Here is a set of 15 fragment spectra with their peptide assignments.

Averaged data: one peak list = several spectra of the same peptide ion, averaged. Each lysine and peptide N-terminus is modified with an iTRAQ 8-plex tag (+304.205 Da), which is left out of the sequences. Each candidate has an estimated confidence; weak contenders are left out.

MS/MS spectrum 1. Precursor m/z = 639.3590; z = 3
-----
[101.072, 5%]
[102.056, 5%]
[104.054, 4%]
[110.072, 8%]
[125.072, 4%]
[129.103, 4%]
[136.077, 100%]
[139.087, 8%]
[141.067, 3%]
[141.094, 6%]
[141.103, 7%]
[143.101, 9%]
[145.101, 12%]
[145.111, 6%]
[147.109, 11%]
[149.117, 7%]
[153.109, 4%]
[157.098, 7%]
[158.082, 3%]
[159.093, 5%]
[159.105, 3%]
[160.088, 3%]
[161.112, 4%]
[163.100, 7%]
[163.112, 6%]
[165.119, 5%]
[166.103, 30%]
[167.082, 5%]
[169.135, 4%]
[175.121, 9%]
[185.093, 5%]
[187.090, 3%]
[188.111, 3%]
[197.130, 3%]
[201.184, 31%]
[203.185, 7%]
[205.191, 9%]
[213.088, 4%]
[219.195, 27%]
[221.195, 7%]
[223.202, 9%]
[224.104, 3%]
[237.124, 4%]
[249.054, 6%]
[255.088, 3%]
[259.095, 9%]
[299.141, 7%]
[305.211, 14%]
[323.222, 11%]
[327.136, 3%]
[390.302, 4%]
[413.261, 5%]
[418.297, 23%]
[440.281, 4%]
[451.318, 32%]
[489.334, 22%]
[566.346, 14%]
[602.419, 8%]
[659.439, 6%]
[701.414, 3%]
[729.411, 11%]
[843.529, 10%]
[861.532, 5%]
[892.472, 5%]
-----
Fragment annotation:
451.32,y1 +K
566.35,y2 +D
729.41,y3 +Y
892.47,y4 +Y
418.30,b1 +I
489.33,b2 +A
602.42,b3 +L
659.44,b4 +G
861.53,b6 +TT
843.53,b6-H2O
390.30,a1
136.08,imm. Y
305.21,tag ion
ID: IALGTTYYYDK
Chance of being right: 99%
Mods: only the fixed ones | Explained intensity: 41%

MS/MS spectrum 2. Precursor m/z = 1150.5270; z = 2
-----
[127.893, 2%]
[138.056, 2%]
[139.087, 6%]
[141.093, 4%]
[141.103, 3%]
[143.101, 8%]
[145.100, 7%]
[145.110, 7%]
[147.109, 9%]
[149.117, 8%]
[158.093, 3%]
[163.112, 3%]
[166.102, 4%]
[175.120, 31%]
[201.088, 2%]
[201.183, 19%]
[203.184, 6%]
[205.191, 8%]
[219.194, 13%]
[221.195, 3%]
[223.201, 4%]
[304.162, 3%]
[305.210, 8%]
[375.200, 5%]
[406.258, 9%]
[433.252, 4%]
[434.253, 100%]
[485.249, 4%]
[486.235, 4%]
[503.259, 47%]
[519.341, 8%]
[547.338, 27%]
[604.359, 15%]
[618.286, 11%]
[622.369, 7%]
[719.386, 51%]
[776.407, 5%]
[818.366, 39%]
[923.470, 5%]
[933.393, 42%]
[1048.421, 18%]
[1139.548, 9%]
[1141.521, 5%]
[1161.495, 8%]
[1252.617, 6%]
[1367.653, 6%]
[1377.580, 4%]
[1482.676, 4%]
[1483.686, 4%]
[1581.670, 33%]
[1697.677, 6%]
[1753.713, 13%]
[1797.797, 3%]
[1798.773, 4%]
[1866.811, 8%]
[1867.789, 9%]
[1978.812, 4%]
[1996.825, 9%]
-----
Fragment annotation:
175.12,y1 +R
304.16,y2 +E
375.20,y3 +A
503.26,y4 +Q
618.29,y5 +D
818.37,y7 +AE
933.39,y8 +D
1048.42,y9 +N[+0.9840]
1161.50,y10 +L
1377.58,y12 +SE
1581.67,y14 +GF
1753.71,y16 +GN[+0.9840]
1866.81,y17 +I
434.25,b1 +E
547.34,b2 +I
604.36,b3 +G
719.39,b4 +N[+0.9840]
776.41,b5 +G
923.47,b6 +F
1139.55,b8 +SE
1252.62,b9 +L
1367.65,b10 +N[+0.9840]
1482.68,b11 +D
1797.80,b14 +AED
158.09,y1-NH3
485.25,y4-H2O
486.24,y4-NH3
406.26,a1
519.34,a2
1141.52,p-H2O 2+
201.09,int(AE)
305.21,tag ion
1483.69,b11 isotope
1798.77,b14 isotope
1867.79,y17 isotope
ID: EIGN[+0.9840]GFSELN[+0.9840]DAEDQAER
Chance of being right: 99%
Mods: deamidation on N4 and deamidation on N10 | Explained intensity: 79%

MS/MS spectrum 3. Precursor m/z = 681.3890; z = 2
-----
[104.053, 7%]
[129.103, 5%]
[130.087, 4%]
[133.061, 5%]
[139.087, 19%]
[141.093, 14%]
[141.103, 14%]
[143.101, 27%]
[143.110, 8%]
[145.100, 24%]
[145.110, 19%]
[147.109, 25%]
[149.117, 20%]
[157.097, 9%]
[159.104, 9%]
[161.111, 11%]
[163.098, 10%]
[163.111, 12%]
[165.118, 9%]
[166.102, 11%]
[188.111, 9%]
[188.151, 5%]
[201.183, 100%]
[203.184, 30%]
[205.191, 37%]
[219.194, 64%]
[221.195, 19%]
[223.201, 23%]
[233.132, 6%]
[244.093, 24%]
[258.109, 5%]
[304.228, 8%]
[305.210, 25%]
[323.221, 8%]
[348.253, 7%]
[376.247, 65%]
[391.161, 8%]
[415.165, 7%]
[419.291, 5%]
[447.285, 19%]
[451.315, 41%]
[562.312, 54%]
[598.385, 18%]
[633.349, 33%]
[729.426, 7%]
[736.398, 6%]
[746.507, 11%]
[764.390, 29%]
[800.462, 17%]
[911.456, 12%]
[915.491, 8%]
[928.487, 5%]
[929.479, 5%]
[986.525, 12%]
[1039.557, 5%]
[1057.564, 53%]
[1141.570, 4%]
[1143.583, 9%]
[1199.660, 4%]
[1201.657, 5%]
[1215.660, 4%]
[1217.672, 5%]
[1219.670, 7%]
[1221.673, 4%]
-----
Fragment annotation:
451.32,y1 +K
598.39,y2 +F
729.43,y3 +M
800.46,y4 +A
915.49,y5 +D
986.53,y6 +A
376.25,b1 +A
447.29,b2 +A
562.31,b3 +D
633.35,b4 +A
764.39,b5 +M
911.46,b6 +F
348.25,a1
419.29,a2
736.40,a5
258.11,int(ADA)
104.05,imm. M
305.21,tag ion
ID: AADAMFK
Chance of being right: 99%
Mods: only the fixed ones | Explained intensity: 34%

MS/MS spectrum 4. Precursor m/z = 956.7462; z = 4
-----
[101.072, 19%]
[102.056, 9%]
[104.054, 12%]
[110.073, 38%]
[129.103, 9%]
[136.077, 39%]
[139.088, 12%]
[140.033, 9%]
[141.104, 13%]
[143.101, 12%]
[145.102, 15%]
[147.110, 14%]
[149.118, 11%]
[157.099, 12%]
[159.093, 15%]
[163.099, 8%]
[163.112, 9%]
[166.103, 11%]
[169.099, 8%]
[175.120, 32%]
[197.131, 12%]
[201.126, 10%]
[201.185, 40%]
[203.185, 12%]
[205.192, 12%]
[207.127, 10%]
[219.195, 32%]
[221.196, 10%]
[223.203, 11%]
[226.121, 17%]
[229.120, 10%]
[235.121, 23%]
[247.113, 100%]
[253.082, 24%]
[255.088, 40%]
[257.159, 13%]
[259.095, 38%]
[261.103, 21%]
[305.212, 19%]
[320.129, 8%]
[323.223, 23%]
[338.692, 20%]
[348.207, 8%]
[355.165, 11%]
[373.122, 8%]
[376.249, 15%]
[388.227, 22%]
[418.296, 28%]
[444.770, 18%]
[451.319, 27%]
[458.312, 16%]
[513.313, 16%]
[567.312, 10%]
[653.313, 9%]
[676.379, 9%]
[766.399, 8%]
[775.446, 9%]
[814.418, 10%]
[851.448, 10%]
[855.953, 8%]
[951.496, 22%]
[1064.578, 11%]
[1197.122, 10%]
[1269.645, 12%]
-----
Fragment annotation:
175.12,y1 +R
458.31,y4 +AVI
855.95,y14 2+
376.25,b1 +A
513.31,b2 +H
257.16,b2 2+
676.38,b3 +Y
338.69,b3 2+
775.45,b4 +V
388.23,b4 2+
444.77,b5 2+ +L
567.31,b7 2+ +MN
355.17,int(PQE)
101.07,imm. Q
102.06,imm. E
104.05,imm. M
110.07,imm. H
136.08,imm. Y
305.21,tag ion
ID: AHYVLMNVEAPQEVIDELETTFRFNDAVIR
Chance of being right: 90%
Mods: only the fixed ones | Explained intensity: 30%

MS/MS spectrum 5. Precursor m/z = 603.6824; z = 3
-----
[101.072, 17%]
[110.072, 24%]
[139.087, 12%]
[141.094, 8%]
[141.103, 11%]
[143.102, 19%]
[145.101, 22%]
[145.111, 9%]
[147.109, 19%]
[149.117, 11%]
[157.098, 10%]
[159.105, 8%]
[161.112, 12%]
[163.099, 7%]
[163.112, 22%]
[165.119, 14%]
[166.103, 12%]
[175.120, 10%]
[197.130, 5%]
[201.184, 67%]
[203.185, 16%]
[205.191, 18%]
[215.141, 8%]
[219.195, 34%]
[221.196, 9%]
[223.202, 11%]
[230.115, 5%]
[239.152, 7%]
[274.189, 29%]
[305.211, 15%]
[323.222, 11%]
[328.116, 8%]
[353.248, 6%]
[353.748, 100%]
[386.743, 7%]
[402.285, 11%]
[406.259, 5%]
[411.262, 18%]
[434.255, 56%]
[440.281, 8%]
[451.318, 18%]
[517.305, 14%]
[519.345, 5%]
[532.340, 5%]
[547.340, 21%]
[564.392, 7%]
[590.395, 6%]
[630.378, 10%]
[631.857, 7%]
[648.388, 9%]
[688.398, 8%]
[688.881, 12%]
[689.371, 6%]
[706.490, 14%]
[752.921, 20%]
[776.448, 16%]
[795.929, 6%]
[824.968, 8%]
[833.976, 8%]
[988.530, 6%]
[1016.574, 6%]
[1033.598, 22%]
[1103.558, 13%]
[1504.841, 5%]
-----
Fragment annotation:
451.32,y1 +K
706.49,y3 +VR
353.75,y3 2+
411.26,y4 2+ +D
1033.60,y6 +PD
517.31,y6 2+
631.86,y8 2+ +TQ
688.40,y9 2+ +L
434.26,b1 +E
547.34,b2 +L
648.39,b3 +T
776.45,b4 +Q
988.53,b6 +PD
1103.56,b7 +D
590.40,y2-NH3
1016.57,y6-NH3
630.38,b3-H2O
406.26,a1
519.35,a2
328.12,int(PDD)
101.07,imm. Q
305.21,tag ion
ID: ELTQPDDVRK
Chance of being right: 99%
Mods: only the fixed ones | Explained intensity: 41%

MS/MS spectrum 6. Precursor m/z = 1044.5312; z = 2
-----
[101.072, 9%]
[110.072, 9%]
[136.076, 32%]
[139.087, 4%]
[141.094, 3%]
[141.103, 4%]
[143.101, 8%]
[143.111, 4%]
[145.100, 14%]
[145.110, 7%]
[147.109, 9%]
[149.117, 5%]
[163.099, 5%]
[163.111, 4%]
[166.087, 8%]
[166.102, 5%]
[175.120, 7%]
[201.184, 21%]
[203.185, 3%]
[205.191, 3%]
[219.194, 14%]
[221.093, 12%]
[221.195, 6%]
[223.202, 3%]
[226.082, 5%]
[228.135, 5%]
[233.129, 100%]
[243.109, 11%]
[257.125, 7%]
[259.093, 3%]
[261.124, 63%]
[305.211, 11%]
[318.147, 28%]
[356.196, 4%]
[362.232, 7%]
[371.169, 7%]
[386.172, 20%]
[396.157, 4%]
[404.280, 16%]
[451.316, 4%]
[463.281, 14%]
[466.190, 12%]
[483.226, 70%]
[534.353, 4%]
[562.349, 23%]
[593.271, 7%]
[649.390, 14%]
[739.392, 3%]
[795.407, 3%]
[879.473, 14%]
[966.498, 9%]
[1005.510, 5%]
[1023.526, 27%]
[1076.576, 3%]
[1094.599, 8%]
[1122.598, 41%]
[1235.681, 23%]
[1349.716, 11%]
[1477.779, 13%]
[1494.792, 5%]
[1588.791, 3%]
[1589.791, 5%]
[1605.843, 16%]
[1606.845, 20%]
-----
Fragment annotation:
166.09,y1 +F
386.17,y3 +YG
483.23,y4 +P
362.23,b1 +G
463.28,b2 +T
562.35,b3 +V
649.39,b4 +S
879.47,b6 +TE
966.50,b7 +S
1023.53,b8 +G
1122.60,b9 +V
1235.68,b10 +L
1349.72,b11 +N
1477.78,b12 +Q
1605.84,b13 +Q
1005.51,b8-H2O
1588.79,b13-NH3
534.35,a3
1094.60,a9
221.09,int(YG)
228.14,int(LN)
233.13,int(PY-CO)
243.11,int(NQ)
257.13,int(QQ)
261.12,int(PY)
318.15,int(PYG)
356.20,int(LNQ)
371.17,int(NQQ)
101.07,imm. Q
136.08,imm. Y
305.21,tag ion
1589.79,b13-NH3 isotope
1606.85,b13 isotope
ID: GTVSTESGVLNQQPYGF
Chance of being right: 99%
Mods: only the fixed ones | Explained intensity: 76%

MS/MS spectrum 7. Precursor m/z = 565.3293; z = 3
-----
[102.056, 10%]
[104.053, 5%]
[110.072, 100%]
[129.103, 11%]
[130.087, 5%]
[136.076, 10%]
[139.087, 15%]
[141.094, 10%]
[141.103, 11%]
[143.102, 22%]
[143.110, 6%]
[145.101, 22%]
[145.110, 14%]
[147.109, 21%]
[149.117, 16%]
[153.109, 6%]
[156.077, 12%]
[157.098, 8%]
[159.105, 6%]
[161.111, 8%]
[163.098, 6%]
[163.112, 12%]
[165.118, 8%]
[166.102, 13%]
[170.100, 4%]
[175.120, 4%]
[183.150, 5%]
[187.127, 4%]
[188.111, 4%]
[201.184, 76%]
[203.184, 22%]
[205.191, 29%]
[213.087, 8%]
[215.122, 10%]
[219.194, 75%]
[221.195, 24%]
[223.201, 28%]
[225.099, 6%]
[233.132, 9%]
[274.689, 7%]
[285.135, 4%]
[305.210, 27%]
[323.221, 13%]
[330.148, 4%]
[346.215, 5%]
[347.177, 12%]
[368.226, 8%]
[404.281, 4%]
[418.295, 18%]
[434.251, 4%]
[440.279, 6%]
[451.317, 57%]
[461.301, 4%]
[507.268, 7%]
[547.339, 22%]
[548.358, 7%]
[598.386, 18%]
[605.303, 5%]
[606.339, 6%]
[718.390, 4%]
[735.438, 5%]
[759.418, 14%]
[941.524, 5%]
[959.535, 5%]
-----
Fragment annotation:
451.32,y1 +K
598.39,y2 +F
735.44,y3 +H
368.23,y3 2+
418.30,b1 +I
547.34,b2 +E
759.42,b4 +PD
959.54,b6 +LS
941.52,b6-H2O
102.06,imm. E
110.07,imm. H
305.21,tag ion
ID: IEPDLSHFK
Chance of being right: 99%
Mods: only the fixed ones | Explained intensity: 31%

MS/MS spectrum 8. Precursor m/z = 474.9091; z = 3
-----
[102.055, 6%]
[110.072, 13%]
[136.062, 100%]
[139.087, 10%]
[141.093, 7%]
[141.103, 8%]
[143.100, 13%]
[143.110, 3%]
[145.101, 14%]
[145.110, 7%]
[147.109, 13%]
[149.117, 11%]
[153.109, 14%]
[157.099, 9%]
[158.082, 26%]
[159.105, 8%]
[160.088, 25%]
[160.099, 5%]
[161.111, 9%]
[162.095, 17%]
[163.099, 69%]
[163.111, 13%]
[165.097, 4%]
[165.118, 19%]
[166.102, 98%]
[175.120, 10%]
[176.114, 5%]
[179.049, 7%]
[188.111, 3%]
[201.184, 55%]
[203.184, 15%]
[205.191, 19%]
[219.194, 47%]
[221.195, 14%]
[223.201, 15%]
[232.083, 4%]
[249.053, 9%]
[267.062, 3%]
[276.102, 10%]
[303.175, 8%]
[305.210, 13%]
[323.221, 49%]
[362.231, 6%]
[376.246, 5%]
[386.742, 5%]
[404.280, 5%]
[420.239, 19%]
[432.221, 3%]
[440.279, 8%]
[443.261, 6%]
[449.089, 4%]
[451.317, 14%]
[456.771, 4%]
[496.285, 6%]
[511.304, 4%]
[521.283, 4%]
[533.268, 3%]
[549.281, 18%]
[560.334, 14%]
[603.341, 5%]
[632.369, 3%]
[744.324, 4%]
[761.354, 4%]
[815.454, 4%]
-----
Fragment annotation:
175.12,y1 +R
303.18,y2 +Q
432.22,y3 +E
533.27,y4 +T
761.35,y6 +NN
420.24,b1 +D
549.28,b2 +E
744.32,y6-NH3
521.28,a2
102.06,imm. E
305.21,tag ion
ID: DEINNTEQR
Chance of being right: 90%
Mods: only the fixed ones | Explained intensity: 10%

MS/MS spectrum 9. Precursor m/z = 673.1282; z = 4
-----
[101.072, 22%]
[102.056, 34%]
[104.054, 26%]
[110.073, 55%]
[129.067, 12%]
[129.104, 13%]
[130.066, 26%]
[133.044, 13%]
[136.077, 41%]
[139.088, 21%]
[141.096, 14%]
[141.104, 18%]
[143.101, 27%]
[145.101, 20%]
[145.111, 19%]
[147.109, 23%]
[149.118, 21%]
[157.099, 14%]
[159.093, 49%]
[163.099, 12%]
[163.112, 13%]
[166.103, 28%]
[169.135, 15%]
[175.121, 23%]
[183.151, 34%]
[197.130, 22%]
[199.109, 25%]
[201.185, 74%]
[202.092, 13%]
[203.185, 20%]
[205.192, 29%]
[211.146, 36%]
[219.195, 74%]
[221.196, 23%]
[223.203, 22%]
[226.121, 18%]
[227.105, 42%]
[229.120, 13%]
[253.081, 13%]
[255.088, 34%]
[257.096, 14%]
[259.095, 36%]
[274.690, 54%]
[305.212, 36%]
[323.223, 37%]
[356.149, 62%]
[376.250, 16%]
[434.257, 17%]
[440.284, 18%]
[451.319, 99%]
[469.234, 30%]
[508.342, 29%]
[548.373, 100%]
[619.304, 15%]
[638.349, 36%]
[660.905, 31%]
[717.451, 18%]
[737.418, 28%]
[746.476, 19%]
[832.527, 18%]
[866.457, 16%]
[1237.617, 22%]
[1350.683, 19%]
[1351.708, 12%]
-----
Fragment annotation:
451.32,y1 +K
548.37,y2 +P
274.69,y2 2+
434.26,b1 +E
638.35,b3 +GF
737.42,b4 +V
866.46,b5 +E
1237.62,b8 +QNE
1350.68,b9 +I
356.15,int(PEE)
469.23,int(EIPE)
101.07,imm. Q
102.06,imm. E
305.21,tag ion
1351.71,b9 isotope
ID: EGFVEQNEIPEELPLLPK
Chance of being right: 90%
Mods: only the fixed ones | Explained intensity: 32%

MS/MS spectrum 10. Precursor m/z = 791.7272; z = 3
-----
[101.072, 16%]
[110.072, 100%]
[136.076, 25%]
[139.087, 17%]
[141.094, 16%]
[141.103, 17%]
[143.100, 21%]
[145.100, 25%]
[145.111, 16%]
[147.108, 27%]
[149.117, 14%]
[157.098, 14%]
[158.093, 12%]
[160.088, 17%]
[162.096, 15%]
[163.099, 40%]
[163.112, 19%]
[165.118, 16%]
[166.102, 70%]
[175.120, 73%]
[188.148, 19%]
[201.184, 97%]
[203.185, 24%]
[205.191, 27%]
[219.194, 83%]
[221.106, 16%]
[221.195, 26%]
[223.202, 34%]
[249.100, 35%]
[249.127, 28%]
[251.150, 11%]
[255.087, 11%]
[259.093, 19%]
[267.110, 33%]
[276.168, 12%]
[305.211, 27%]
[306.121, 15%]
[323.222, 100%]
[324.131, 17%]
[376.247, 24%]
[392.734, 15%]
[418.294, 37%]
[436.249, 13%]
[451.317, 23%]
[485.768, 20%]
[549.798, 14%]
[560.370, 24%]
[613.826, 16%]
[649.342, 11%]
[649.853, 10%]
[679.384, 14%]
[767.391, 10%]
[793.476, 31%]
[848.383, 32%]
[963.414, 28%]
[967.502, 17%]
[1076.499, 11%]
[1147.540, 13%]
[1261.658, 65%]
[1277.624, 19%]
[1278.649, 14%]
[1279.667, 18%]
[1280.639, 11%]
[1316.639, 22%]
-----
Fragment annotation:
175.12,y1 +R
848.38,y8
963.41,y9 +N[+0.9840]
1076.50,y10 +L
1147.54,y11 +A
376.25,b1 +A
560.37,b3 +IA
392.73,b5 2+ +HS
485.77,b7 2+ +AD
549.80,b8 2+ +Q
613.83,b9 2+ +Q
649.34,b10 2+ +A
158.09,y1-NH3
1279.67,b10-H2O
1280.64,b10-NH3
101.07,imm. Q
110.07,imm. H
305.21,tag ion
649.85,b10 2+ isotope
ID: AIAHSADQQALN[+0.9840]GGQMGWGR
Chance of being right: 99%
Mods: deamidation on N12 | Explained intensity: 28%

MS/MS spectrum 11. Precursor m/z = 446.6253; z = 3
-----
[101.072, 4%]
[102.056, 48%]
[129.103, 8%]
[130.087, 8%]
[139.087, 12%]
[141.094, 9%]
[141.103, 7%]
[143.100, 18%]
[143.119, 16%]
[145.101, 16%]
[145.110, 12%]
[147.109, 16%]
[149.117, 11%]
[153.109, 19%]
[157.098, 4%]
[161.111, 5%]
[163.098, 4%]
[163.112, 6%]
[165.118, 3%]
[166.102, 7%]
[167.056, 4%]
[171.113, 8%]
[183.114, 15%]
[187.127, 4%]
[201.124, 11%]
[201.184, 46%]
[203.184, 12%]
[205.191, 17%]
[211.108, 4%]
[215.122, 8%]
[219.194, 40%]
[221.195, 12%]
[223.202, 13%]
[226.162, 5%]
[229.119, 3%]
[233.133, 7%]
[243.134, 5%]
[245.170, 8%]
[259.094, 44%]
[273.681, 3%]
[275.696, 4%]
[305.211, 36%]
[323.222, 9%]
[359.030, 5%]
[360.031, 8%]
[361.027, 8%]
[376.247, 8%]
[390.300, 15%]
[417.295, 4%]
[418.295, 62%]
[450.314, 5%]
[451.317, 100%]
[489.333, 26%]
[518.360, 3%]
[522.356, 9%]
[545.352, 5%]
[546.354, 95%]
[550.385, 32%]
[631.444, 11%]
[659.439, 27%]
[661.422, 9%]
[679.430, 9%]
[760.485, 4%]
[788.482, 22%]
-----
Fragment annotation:
451.32,y1 +K
226.16,y1 2+
550.39,y2 +V
275.70,y2 2+
679.43,y3 +E
418.30,b1 +I
489.33,b2 +A
546.35,b3 +G
659.44,b4 +L
788.48,b5 +E
661.42,y3-H2O
390.30,a1
518.36,a3
631.44,a4
760.49,a5
143.12,int(GL-CO)
171.11,int(GL)
201.12,int(EV-CO)
211.11,int(EV-H2O)
229.12,int(EV)
243.13,int(LE)
102.06,imm. E
305.21,tag ion
ID: IAGLEVK
Chance of being right: 99%
Mods: only the fixed ones | Explained intensity: 55%

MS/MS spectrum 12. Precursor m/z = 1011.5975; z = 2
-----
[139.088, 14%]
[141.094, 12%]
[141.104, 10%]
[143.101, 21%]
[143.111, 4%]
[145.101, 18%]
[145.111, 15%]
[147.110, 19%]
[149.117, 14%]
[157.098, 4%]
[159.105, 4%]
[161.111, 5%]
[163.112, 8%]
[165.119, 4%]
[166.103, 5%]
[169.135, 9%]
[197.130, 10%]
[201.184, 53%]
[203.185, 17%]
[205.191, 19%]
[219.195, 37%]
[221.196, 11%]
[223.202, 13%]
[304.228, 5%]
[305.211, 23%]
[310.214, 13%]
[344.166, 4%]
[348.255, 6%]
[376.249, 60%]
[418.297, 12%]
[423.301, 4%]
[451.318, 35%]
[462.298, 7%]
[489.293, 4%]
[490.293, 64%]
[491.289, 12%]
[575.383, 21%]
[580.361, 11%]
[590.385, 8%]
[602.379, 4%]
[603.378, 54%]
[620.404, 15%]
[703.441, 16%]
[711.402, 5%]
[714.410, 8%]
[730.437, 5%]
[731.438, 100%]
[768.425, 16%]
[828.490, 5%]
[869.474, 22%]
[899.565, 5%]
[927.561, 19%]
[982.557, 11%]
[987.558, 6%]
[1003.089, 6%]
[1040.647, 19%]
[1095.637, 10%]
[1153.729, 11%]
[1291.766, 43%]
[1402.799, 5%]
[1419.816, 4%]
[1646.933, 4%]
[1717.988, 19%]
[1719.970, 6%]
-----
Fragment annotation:
451.32,y1 +K
580.36,y2 +E
711.40,y3 +M
768.43,y4 +G
869.47,y5 +T
982.56,y6 +I
1095.64,y7 +L
1291.77,y9 +PV
1419.82,y10 +Q
1646.93,y12 +NL
376.25,b1 +A
490.29,b2 +N
603.38,b3 +L
731.44,b4 +Q
828.49,b5 +P
927.56,b6 +V
1040.65,b7 +L
1153.73,b8 +I
1402.80,y10-NH3
714.41,b4-NH3
348.26,a1
462.30,a2
575.38,a3
703.44,a4
899.57,a6
1003.09,p-NH3 2+
169.14,int(PV-CO)
197.13,int(PV)
310.21,int(PVL)
423.30,int(PVLI)
305.21,tag ion
491.29,b2 isotope
ID: ANLQPVLITGMEK
Chance of being right: 99%
Mods: only the fixed ones | Explained intensity: 62%

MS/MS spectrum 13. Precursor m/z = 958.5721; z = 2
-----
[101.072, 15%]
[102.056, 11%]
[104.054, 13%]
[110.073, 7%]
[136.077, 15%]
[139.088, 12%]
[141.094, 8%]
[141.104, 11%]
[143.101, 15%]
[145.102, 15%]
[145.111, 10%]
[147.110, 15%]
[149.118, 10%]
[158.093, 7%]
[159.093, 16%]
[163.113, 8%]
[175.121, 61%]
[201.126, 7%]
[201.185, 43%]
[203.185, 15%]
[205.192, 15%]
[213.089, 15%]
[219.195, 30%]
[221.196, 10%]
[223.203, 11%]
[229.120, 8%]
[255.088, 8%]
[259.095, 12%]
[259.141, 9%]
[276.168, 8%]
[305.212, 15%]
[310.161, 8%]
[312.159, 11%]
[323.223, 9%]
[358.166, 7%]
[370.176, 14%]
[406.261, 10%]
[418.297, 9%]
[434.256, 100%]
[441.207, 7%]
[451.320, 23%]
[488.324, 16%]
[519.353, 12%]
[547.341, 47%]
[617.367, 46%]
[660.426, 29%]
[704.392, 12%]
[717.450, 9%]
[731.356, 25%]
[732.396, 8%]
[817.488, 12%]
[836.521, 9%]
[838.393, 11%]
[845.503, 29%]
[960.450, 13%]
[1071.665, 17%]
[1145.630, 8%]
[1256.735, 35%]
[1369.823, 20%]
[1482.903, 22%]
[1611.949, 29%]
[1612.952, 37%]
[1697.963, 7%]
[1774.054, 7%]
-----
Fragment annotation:
175.12,y1 +R
276.17,y2 +T
488.32,y4 +IV
617.37,y5 +E
732.40,y6 +D
1256.74,y11
1369.82,y12 +L
1482.90,y13 +L
434.26,b1 +E
547.34,b2 +L
660.43,b3 +L
717.45,b4 +G
845.50,b5 +Q
1071.67,b7 +LL
158.09,y1-NH3
259.14,y2-NH3
406.26,a1
519.35,a2
201.13,int(VT)
229.12,int(LD)
358.17,int(LDE)
101.07,imm. Q
102.06,imm. E
305.21,tag ion
ID: ELLGQLLLDEIVTR
Chance of being right: 99%
Mods: only the fixed ones | Explained intensity: 49%

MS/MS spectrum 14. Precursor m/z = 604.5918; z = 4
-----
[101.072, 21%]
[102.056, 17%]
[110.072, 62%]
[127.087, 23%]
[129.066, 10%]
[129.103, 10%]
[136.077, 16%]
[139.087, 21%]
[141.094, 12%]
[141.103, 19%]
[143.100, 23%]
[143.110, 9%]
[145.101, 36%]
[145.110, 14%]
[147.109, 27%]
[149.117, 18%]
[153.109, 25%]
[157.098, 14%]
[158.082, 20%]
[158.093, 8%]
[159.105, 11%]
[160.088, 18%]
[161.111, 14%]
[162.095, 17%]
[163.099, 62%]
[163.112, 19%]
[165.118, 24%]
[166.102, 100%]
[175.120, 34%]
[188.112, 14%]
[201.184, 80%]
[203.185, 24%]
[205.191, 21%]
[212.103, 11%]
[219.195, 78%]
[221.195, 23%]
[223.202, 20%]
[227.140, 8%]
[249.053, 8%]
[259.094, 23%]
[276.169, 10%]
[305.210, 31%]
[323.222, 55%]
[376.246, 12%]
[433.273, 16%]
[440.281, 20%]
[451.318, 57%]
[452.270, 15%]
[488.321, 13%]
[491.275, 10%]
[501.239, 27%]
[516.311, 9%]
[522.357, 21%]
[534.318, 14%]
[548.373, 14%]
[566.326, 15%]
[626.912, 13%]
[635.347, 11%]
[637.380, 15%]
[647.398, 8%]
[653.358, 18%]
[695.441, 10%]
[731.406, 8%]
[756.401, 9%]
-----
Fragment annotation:
175.12,y1 +R
276.17,y2 +T
488.32,y4 +VI
731.41,y6 +QD
566.33,b2 +FN
653.36,b3 +S
158.09,y1-NH3
635.35,b3-H2O
101.07,imm. Q
102.06,imm. E
305.21,tag ion
ID: FNSLTKEQQQDVITR
Chance of being right: 90%
Mods: only the fixed ones | Explained intensity: 13%

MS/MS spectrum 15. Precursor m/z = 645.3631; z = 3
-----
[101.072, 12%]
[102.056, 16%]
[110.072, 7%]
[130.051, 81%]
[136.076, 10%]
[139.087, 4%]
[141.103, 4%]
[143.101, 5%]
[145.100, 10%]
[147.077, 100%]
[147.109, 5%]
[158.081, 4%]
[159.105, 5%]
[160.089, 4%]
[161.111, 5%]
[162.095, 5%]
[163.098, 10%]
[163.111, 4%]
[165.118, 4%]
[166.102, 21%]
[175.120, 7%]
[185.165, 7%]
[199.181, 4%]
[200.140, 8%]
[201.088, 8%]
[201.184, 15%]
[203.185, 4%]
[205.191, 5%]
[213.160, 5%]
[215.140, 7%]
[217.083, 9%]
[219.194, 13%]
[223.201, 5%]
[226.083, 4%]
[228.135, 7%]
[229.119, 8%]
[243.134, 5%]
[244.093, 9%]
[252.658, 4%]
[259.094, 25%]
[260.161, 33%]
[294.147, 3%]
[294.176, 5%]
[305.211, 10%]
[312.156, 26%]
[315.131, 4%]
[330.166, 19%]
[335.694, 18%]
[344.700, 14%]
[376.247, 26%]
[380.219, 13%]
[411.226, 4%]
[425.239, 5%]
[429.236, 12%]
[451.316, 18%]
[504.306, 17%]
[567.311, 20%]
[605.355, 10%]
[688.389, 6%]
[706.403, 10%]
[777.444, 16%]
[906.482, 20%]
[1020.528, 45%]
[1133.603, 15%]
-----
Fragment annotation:
147.08,y1 +Q
260.16,y2 +I
688.39,y6
376.25,b1 +A
504.31,b2 +Q
605.36,b3 +T
706.40,b4 +T
777.44,b5 +A
906.48,b6 +E
1020.53,b7 +N
1133.60,b8 +I
130.05,y1-NH3
243.13,y2-NH3
185.17,int(LV-CO)
200.14,int(NI-CO)
201.09,int(AE)
213.16,int(LV)
215.14,int(TL)
217.08,int(N[+0.9840]T)
226.08,int(EN-H2O)
228.14,int(NI)
229.12,int(IN[+0.9840])
244.09,int(EN)
312.16,int(IN[+0.9840]T-H2O)
315.13,int(AEN)
330.17,int(IN[+0.9840]T)
429.24,int(N[+0.9840]TLV)
101.07,imm. Q
102.06,imm. E
305.21,tag ion
ID: AQTTAENIIN[+0.9840]TLVIQ
Chance of being right: 99%
Mods: deamidation on N10 | Explained intensity: 66%

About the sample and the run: Organism: Escherichia coli. Fragmentation used: HCD.